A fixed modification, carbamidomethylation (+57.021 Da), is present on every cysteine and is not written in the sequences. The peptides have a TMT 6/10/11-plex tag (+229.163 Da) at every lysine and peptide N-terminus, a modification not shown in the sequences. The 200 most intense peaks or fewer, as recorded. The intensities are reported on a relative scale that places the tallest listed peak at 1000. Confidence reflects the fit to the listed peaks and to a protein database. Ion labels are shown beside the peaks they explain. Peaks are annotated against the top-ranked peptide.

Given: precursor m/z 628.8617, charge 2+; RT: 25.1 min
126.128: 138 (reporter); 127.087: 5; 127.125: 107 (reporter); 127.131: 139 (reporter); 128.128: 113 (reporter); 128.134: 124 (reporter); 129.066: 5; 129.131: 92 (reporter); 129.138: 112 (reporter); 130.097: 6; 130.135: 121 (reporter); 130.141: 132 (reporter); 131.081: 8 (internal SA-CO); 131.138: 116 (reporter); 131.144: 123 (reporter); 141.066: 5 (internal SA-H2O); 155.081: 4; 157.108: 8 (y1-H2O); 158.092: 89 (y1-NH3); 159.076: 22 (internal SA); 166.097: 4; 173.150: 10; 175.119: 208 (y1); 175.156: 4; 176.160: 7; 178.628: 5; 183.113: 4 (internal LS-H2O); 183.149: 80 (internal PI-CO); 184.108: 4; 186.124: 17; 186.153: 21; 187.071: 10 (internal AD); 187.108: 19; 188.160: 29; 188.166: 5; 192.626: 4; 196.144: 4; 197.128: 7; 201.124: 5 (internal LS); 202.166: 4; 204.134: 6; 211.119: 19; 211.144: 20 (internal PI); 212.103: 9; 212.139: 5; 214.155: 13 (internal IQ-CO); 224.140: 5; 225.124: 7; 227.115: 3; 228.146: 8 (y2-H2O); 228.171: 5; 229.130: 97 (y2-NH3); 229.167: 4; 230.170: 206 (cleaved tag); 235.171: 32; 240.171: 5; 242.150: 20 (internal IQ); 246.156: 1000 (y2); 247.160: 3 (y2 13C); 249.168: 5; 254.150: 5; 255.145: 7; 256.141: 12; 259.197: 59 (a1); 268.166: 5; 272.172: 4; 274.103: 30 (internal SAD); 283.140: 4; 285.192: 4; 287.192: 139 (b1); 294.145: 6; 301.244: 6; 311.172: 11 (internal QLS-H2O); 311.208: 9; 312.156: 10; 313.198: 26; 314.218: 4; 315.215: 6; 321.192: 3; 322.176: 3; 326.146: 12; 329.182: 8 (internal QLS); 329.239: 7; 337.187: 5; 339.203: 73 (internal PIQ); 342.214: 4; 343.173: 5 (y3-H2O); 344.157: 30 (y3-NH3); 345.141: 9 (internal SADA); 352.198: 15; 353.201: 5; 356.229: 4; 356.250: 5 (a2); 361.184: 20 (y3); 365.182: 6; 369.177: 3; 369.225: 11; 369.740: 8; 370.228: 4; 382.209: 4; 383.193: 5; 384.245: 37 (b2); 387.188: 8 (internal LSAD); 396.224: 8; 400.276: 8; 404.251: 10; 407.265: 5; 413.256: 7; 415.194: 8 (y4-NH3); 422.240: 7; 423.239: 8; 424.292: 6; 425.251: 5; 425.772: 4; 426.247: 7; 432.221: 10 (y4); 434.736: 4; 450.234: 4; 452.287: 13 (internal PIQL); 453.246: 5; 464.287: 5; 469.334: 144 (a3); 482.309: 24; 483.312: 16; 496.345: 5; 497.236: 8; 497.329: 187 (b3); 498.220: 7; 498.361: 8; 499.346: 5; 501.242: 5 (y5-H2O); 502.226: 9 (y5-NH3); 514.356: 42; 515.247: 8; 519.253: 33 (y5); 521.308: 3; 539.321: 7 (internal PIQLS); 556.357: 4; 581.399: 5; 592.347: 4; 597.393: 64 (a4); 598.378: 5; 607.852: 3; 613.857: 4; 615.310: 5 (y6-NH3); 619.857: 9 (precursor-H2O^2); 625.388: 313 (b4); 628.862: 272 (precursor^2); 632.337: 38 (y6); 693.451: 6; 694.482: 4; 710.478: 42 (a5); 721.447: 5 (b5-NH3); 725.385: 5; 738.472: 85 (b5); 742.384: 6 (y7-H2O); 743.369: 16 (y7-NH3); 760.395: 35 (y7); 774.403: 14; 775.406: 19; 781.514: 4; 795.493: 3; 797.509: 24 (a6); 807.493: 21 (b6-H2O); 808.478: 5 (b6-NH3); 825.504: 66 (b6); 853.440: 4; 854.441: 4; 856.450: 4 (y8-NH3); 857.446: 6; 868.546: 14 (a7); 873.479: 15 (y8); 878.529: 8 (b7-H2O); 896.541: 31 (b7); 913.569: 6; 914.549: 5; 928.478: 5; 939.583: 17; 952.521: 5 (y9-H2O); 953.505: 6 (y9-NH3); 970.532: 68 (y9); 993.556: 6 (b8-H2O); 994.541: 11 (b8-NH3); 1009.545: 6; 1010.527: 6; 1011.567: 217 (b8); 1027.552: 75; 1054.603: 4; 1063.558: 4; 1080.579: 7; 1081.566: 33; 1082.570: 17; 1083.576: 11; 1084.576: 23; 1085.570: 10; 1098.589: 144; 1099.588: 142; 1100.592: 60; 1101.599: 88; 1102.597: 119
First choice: GPIQLSADAR - 0.99
Precursor mass error: +0.1 ppm; Protein's organism: Rattus norvegicus; Precursor neutral mass: 1255.709 Da

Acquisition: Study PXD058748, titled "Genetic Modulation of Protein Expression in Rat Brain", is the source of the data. Sample organism: Rattus norvegicus. Proteins were digested with trypsin. The mass spectrometer used was Orbitrap Fusion, with HCD as the fragmentation method.